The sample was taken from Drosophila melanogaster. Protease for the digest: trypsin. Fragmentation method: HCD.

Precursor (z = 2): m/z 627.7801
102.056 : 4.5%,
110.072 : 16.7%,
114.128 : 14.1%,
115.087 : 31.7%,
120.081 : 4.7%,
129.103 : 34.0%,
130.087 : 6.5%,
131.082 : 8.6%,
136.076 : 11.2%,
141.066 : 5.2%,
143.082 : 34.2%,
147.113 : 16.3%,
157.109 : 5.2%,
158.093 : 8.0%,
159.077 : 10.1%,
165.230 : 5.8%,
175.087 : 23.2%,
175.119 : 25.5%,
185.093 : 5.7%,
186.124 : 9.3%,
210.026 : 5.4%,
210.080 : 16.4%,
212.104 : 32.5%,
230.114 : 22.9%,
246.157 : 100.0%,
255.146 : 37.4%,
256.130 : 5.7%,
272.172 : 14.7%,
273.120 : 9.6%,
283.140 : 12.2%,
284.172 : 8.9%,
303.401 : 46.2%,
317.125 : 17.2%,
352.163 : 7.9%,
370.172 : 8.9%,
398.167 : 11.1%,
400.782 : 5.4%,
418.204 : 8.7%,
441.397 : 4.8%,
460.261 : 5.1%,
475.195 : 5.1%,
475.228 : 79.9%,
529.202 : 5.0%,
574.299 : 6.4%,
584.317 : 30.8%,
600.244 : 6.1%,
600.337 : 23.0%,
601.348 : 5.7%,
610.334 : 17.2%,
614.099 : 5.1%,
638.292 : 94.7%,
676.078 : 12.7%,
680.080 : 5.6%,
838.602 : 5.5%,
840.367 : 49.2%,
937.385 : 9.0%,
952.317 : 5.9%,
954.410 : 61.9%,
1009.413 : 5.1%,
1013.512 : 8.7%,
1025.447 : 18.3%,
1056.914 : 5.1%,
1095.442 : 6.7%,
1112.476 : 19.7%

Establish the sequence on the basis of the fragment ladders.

A precursor at m/z 627.7801 with charge 2+ means a neutral mass of 1253.546 Da.

y ladder, starting at 19.018 for water plus a proton, read from the C-terminus:
y1 175.119: +156.101 = R
y2 246.157: +71.038 = A
y4 418.204: +172.047 = possibly D + G
y5 475.228: +57.024 = G
y6 638.292: +163.064 = Y
y? 840.367: +202.075 = possibly A + M, or D + S
y? 954.410: +114.043 = N
y? 1025.447: +71.037 = A
y? 1112.476: +87.029 = S
Whole peptide (MH+) minus the last y ion: 142.08 = possibly A + A

b ladder (N-terminus first), start = proton (1.007):
b2 143.082: +142.075 = possibly A + A
b3 230.114: +87.032 = S
b? 1009.413: +779.299 = an open gap
Step from the last b ion to MH+ less water: 227.13 = possibly A + R, or L/I + N, or Q + V

So far the sequence reads [142.075 Da]SAN[202.075 Da]YG[172.047 Da]AR, with masses in place of the unread parts.

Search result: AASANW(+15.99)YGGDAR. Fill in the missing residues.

AA accounts for the 142.075 gap (calc. 142.074).
W(+15.99) accounts for the 202.075 gap (calc. 202.074).
GD accounts for the 172.047 gap (calc. 172.048).
Its calculated mass is 1253.543 Da, and the precursor gives 1253.546.

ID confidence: fairly confident, 90%
Assignments: 175.119: y1, 246.157: y2, 418.204: y4, 475.228: y5, 638.292: y6, 840.367: y7, 954.410: y8, 1025.447: y9, 1112.476: y10, 143.082: b2, 230.114: b3, 1009.413: b10, 157.109: y1-H2O, 158.093: y1-NH3, 937.385: y8-NH3, 212.104: b3-H2O, 283.140: b4-H2O, 398.167: b5-NH3, 600.244: b6-NH3, 115.087: a2, 131.082: internal AS-CO, 141.066: internal AS-H2O, 159.077: internal AS, 273.120: internal SAN, 317.125: internal NW(+15.99), 475.195: internal SANW(+15.99), 136.076: imm. Y